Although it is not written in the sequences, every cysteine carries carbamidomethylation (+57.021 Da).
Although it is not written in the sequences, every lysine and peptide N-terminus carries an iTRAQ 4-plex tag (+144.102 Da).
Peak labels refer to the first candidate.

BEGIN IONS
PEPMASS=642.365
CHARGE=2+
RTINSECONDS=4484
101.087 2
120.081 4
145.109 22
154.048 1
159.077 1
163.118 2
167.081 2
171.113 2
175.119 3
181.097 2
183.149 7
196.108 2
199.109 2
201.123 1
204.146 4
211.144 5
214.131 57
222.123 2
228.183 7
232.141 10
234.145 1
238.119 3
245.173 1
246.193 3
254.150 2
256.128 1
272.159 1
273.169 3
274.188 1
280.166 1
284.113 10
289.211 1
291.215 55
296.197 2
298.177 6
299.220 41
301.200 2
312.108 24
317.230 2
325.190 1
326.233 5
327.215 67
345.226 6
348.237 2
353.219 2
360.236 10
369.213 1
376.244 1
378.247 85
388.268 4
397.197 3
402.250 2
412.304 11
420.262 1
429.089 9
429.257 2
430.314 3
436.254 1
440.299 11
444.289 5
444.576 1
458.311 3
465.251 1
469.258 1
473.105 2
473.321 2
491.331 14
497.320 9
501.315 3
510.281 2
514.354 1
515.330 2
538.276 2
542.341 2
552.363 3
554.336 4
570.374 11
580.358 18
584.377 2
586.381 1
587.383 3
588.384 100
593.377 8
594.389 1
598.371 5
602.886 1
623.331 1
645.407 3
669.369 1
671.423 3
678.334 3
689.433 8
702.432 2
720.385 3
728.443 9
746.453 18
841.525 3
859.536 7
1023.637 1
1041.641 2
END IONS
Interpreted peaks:
588.384  y4
378.247  y2
327.215  b2-98
291.215  y1
312.108  b1
145.109  intact tag
746.453  y6
491.331  y3
570.374  y4-18
440.299  b3-98
284.113  a1
360.236  y2-18
497.320  b4-98
728.443  y6-18
593.377  precursor-98^2+
689.433  y5
859.536  y7
183.149  internal-PL-28
298.177  internal-PLS
598.371  b5-98
211.144  internal-PL
238.119  internal-GTP-18
678.334  b5-18
397.197  a2
671.423  y5-18
841.525  y7-18
181.097  internal-TP-18
538.276  b3
199.109  internal-TP
171.113  internal-LG
254.150  internal-LGT-18
473.321  y3-18
510.281  a3
280.166  internal-PLS-18
274.188  y1-17
272.159  internal-LGT
159.077  internal-GT
256.128  internal-GTP
201.123  internal-LS
369.213  internal-LGTP
Best hit: S(+79.97)ILGTPLSK
Conf.: 99%
Mods: phosphorylation on S1 | Elemental formula: C49[13C]6H99N12[15N]2O18P | Intensity explained: 66% | Bond coverage: 8 of 8 | Source protein: Myotubularin-related protein 10 (MTMR10, Q9NXD2) | Location: 751-759 | Protein's organism: Homo sapiens | Order not shown by the fragments: none

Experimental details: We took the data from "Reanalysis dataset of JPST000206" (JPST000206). The sample is from Homo sapiens. Quantitative phosphoproteomics comparing a metastatic clone of the colorectal cancer cell line HCT116 with its non-metastatic parent clone. Recorded for this sample: strain: HCT116; material: cells; extract: IMAC phosphopeptide enrichment; itraq mix: metastatic clone (116, 117) and non-metastatic parent clone (114, 115). Proteins were subjected to digestion with trypsin. Measured on LTQ Orbitrap Velos.